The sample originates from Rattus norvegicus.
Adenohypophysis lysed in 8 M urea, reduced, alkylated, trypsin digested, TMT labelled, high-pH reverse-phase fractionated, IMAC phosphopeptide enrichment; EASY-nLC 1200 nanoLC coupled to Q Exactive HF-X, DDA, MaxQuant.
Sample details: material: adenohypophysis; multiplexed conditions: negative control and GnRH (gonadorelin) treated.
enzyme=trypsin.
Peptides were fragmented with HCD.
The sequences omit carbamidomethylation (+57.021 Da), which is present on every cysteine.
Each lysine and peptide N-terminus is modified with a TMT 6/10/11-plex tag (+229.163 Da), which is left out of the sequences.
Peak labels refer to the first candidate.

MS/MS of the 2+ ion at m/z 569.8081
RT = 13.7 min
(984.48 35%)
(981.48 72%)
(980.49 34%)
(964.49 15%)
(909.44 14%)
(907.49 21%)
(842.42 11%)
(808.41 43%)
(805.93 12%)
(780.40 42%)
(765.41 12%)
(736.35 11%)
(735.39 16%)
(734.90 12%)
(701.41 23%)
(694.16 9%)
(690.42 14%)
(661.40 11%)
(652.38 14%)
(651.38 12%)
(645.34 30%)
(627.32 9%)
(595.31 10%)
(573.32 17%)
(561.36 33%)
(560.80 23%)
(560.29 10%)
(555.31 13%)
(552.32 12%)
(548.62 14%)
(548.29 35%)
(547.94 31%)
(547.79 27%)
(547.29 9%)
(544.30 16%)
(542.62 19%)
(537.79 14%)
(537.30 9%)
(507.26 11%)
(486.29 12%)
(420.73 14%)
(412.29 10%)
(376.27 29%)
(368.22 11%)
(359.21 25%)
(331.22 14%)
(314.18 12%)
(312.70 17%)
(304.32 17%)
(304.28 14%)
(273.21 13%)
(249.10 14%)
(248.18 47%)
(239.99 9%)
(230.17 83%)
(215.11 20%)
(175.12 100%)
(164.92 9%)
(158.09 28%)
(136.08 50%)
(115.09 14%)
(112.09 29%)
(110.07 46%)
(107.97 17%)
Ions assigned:
175.12 y1
230.17 whole tag
136.08 immonium Y
808.41 b5
780.40 y7
645.34 b4
112.09 immonium R-NH3
158.09 y1-NH3
359.21 b1
560.80 prec-H2O^2
907.49 b6
215.11 y2-NH3
544.30 b3
964.49 b7
331.22 a1
314.18 y3-NH3
595.31 y5
627.32 b4-H2O
Match: EGQTYVGR [0.95]
Modified residues: only the fixed ones; Formula: C46[13C]4H80N13[15N]O16; Calculated mass: 1137.5981 Da; Error: +3.1 ppm; Matched intensity: 40%; Bond coverage: 6 of 7; Measured neutral mass: 1137.602 Da